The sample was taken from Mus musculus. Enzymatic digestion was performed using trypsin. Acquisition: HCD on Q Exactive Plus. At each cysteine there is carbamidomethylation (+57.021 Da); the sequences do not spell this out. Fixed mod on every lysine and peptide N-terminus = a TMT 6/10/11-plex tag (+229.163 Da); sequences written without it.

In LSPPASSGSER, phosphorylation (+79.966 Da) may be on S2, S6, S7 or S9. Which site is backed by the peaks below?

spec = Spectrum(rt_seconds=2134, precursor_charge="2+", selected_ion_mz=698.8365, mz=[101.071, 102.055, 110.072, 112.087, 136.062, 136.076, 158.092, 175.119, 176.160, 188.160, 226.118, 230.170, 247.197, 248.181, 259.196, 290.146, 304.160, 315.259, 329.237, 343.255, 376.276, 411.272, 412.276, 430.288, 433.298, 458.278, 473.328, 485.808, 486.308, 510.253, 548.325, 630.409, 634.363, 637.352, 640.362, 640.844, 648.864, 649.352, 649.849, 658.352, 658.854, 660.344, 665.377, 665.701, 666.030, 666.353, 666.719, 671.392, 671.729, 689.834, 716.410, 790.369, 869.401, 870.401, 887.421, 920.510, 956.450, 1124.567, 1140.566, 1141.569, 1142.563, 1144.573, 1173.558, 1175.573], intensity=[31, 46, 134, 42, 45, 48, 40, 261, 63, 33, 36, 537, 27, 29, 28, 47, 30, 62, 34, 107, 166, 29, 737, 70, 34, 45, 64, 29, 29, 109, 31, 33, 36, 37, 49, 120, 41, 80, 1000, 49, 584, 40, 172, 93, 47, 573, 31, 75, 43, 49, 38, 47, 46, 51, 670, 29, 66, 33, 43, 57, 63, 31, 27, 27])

The site is S2, that is, LS(ph)PPASSGSER. The ion evidence from b(2) at 510.253, y(8) at 790.369 and y(9) at 887.421 matches a modified S2 and not a modification on S6. Evidence: b(2) at 510.253, y(8) at 790.369 and y(9) at 887.421. Fits S2. Does not fit S7. On the basis of b(2) at 510.253, y(8) at 790.369 and y(9) at 887.421, the site that fits is S2, not S9.

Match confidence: very high
Fragment annotation: 649.849 (prec-H3PO4(2+)) | 412.276 (b(2)-H3PO4) | 887.421 (y(9)) | 230.170 (intact tag) | 175.119 (y(1)) | 510.253 (b(2)) | 343.255 (b(1)) | 956.450 (y(10)-H3PO4) | 315.259 (a(1)) | 870.401 (y(9)-NH3) | 689.834 (prec-H2O(2+)) | 790.369 (y(8)) | 102.055 (immonium E) | 112.087 (immonium R-NH3) | 158.092 (y(1)-NH3) | 304.160 (y(2))